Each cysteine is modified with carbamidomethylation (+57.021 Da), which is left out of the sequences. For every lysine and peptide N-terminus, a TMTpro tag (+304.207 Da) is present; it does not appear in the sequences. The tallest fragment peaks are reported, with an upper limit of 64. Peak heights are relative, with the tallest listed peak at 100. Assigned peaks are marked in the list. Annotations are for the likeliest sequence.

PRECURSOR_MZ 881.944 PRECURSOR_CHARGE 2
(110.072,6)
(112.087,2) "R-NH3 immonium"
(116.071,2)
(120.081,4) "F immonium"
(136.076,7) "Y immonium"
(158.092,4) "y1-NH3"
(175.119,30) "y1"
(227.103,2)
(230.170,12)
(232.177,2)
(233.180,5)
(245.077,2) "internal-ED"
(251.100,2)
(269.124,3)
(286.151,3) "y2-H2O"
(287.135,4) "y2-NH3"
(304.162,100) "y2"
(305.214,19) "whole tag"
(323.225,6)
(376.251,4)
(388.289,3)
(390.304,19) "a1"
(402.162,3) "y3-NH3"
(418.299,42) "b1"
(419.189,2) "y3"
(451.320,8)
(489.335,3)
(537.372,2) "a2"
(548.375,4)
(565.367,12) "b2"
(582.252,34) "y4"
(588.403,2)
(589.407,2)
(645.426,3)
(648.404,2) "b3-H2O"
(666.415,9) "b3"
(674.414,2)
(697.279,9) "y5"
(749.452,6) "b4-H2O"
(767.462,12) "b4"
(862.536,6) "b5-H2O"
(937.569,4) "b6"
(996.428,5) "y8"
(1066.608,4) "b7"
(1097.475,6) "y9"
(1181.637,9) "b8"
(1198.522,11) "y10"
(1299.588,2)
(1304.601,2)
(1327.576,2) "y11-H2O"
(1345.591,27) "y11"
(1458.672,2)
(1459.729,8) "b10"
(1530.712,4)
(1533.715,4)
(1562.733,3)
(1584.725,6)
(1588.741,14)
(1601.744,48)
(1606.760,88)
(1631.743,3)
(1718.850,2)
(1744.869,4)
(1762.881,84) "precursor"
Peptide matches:
  IFTTIGEDYDER (high)
Elemental formula: C72[13C]7H120N16[15N]2O27
Monoisotopic mass: 1761.8746 Da
Intensity explained: 66%
Cleavages seen: 10 of 11
Source protein: Prohibitin (PHB, A0A9F2Q4K0)
Residues: 106-117
Organism: Python bivittatus
Observed mass: 1761.873 Da
Residues the ladder does not order: I5-G6

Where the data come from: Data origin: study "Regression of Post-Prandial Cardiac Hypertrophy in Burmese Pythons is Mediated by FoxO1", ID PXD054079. This sample is of Python bivittatus origin. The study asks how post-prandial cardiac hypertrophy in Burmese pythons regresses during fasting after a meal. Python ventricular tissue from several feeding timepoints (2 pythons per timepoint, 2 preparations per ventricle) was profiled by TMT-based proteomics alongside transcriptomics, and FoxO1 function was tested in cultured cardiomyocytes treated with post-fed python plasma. Experimental condition: material: heart ventricle tissue; mixed: pooled feeding timepoints (TMT multiplex). Cleaved with trypsin. Tandem mass spectra were obtained on Q Exactive HF-X. These are deconvoluted peaks, so an ion of higher charge, the precursor included, can appear at its 1+ m/z.